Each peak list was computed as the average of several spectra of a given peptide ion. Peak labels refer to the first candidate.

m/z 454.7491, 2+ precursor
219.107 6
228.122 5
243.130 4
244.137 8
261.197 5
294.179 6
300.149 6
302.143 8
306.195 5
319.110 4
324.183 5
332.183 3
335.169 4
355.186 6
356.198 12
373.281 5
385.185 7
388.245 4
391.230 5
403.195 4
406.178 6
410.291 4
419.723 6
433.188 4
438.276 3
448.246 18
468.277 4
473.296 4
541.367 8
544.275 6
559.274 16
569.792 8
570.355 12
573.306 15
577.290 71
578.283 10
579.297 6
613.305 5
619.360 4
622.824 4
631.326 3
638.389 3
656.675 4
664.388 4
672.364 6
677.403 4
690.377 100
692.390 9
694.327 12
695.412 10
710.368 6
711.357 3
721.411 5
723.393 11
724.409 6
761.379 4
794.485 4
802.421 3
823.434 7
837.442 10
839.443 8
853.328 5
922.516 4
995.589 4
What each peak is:
b2	219.11
int(IE)	243.13
int(IEG)	300.15
int(GMI)	302.14
b3	332.18
y3	391.23
y4	448.25
y5-H2O	559.27
y5	577.29
y6-H2O	672.36
y6	690.38
y7	837.44
Top candidate: AFIEGMIK (0.99)
Mods: none
Theoretical neutral mass: 907.4837 Da
Explained intensity: 45%
Backbone bonds with an ion: 5 of 7
Stretches of unproven order: M6-K8

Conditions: Origin (species): Zea mays. Peptide fragmentation: CID.